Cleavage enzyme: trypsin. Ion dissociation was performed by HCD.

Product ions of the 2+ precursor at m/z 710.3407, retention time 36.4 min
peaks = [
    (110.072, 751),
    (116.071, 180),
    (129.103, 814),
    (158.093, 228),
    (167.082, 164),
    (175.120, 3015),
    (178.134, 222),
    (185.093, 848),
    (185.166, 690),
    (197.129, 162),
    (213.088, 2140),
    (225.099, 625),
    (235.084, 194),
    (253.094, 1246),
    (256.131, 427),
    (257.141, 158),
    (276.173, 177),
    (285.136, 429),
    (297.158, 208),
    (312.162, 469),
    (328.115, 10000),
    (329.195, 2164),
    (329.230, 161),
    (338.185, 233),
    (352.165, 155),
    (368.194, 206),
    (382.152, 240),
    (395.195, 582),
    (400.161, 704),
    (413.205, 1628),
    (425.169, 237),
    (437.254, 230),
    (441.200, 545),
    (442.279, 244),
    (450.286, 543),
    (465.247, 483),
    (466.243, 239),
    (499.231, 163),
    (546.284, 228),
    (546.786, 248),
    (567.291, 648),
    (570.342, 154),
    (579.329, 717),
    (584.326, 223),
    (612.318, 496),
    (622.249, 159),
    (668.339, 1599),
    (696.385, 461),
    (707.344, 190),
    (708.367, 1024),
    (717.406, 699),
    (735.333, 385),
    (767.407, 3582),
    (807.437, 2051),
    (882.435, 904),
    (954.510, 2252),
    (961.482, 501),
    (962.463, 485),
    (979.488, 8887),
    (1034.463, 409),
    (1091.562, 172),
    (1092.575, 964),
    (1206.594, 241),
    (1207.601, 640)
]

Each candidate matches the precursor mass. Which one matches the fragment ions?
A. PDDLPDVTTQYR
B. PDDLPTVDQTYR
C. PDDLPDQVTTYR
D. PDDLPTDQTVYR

Result: A, PDDLPDVTTQYR. Matching the b and y ions to the spectrum gives 14 for A, 11 for B, 11 for C and 11 for D.

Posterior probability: 99%
What each peak is:
175.120  y1
338.185  y2
466.243  y3
567.291  y4
668.339  y5
767.407  y6
882.435  y7
979.488  y8
1092.575  y9
546.786  y9++
1207.601  y10
213.088  b2
328.115  b3
441.200  b4
158.093  y1-NH3
961.482  y8-H2O
962.463  y8-NH3
185.093  a2
413.205  a4